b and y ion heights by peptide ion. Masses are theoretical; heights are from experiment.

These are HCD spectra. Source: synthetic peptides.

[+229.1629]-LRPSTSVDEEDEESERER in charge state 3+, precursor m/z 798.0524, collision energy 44
175.119 [1.000] <y1+>,
230.635 [0.210] <y3++>,
250.181 [0.050] <b2++>,
304.162 [0.300] <y2+>,
338.672 [0.160] <y5++>,
342.224 [0.070] <b4++>,
343.254 [0.300] <b1+>,
403.194 [0.100] <y6++>,
436.264 [0.130] <b6++>,
460.263 [0.060] <y3+>,
467.715 [0.240] <y7++>,
485.798 [0.060] <b7++>,
499.355 [0.160] <b2+>,
525.228 [0.080] <y8++>,
543.311 [0.540] <b8++>,
589.750 [0.030] <y9++>,
607.833 [0.080] <b9++>,
672.354 [0.060] <b10++>,
676.337 [0.080] <y5+>,
729.867 [0.200] <b11++>,
794.389 [0.060] <b12++>,
805.380 [0.050] <y6+>,
871.520 [0.100] <b6+>,
970.588 [0.040] <b7+>,
1085.615 [0.290] <b8+>,
1214.658 [0.050] <b9+>,
1458.727 [0.090] <b11+>

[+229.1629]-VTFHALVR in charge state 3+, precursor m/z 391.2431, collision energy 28
175.119 [0.365] <y1+>,
274.187 [0.154] <y2+>,
298.187 [0.808] <y5++>,
329.239 [0.154] <b1+>,
357.710 [0.635] <b4++>,
371.722 [0.019] <y6++>,
387.271 [0.461] <y3+>,
393.229 [0.192] <b5++>,
422.245 [0.038] <y7++>,
430.286 [0.423] <b2+>,
449.771 [0.038] <b6++>,
458.309 [1.000] <y4+>,
577.355 [0.615] <b3+>,
595.367 [0.115] <y5+>

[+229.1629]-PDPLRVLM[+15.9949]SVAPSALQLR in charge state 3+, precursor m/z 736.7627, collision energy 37
175.119 [0.222] <y1+>,
288.203 [0.067] <y2+>,
392.737 [0.111] <y7++>,
404.748 [0.111] <b5++>,
442.250 [1.000] <b2+>,
454.282 [0.022] <b6++>,
510.824 [0.044] <b7++>,
529.346 [0.022] <y4+>,
539.303 [0.022] <b3+>,
600.383 [0.044] <y5+>,
627.858 [0.044] <b9++>,
652.387 [0.044] <b4+>,
677.392 [0.067] <b10++>,
687.415 [0.067] <y6+>,
712.910 [0.156] <b11++>,
784.468 [0.400] <y7+>,
804.953 [0.044] <b13++>,
808.488 [0.089] <b5+>,
840.471 [0.067] <b14++>,
855.505 [0.200] <y8+>,
884.019 [0.333] <y16++>,
897.013 [0.022] <b15++>,
954.573 [0.089] <y9+>,
961.043 [0.044] <b16++>,
1041.605 [0.089] <y10+>

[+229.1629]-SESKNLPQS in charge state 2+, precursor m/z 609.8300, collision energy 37
106.050 [0.030] <y1+>,
234.108 [0.100] <y2+>,
331.161 [0.590] <y3+>,
388.211 [0.030] <b5++>,
444.245 [0.030] <y4+>,
444.753 [0.060] <b6++>,
661.372 [0.180] <b4+>,
775.415 [1.000] <b5+>,
888.499 [0.680] <b6+>

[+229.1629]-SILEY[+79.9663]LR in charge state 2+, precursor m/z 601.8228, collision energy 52
175.119 [1.000] <y1+>,
288.203 [0.130] <y2+>,
317.202 [0.880] <b1+>,
430.286 [0.810] <b2+>,
531.233 [0.120] <y3+>,
543.370 [0.480] <b3+>,
660.275 [0.040] <y4+>,
672.413 [0.320] <b4+>,
773.359 [0.050] <y5+>,
915.443 [0.010] <b5+>

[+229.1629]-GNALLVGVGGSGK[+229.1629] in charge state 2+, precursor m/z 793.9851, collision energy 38
287.192 [0.100] <b1+>,
376.276 [0.130] <y1+>,
401.235 [0.300] <b2+>,
433.297 [0.190] <y2+>,
445.269 [0.030] <y8++>,
472.272 [0.670] <b3+>,
520.329 [0.130] <y3+>,
558.353 [0.040] <y10++>,
577.351 [0.140] <y4+>,
585.356 [1.000] <b4+>,
634.372 [0.580] <y5+>,
698.440 [0.940] <b5+>,
733.441 [0.150] <y6+>,
790.462 [0.890] <y7+>,
797.508 [0.470] <b6+>,
854.530 [0.290] <b7+>,
889.530 [0.480] <y8+>,
953.598 [0.150] <b8+>,
1002.615 [0.220] <y9+>,
1010.620 [0.050] <b9+>,
1067.641 [0.030] <b10+>,
1115.699 [0.080] <y10+>,
1154.673 [0.030] <b11+>,
1186.736 [0.050] <y11+>

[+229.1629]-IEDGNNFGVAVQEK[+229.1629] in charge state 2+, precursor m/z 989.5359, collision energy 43
343.254 [0.690] <b1+>,
376.276 [0.760] <y1+>,
472.297 [0.380] <b2+>,
505.318 [0.320] <y2+>,
587.324 [1.000] <b3+>,
633.377 [0.320] <y3+>,
644.345 [0.140] <b4+>,
732.445 [0.190] <y4+>,
758.388 [0.270] <b5+>,
803.482 [0.230] <y5+>,
872.431 [0.420] <b6+>,
959.572 [0.100] <y7+>,
1019.500 [0.110] <b7+>,
1076.521 [0.390] <b8+>,
1175.589 [0.140] <b9+>,
1246.627 [0.130] <b10+>

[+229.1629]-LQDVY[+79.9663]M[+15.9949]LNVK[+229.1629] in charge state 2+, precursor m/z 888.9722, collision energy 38
343.254 [0.660] <b1+>,
376.276 [0.940] <y1+>,
471.313 [0.380] <b2+>,
475.344 [0.320] <y2+>,
586.340 [1.000] <b3+>,
589.387 [0.290] <y3+>,
685.408 [0.310] <b4+>,
702.471 [0.150] <y4+>,
849.507 [0.160] <y5+>,
928.438 [0.150] <b5+>,
1075.473 [0.020] <b6+>,
1092.536 [0.010] <y6+>,
1188.557 [0.010] <b7+>,
1191.605 [0.010] <y7+>,
1302.600 [0.020] <b8+>,
1306.632 [0.020] <y8+>,
1401.669 [0.020] <b9+>

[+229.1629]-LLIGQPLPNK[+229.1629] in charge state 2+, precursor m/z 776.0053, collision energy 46
343.254 [1.000] <b1+>,
376.276 [0.260] <y1+>,
456.338 [0.720] <b2+>,
490.319 [0.120] <y2+>,
569.422 [0.210] <b3+>,
587.371 [0.730] <y3+>,
626.444 [0.200] <b4+>,
700.456 [0.060] <y4+>,
754.502 [0.200] <b5+>,
797.508 [0.090] <y5+>,
851.555 [0.010] <b6+>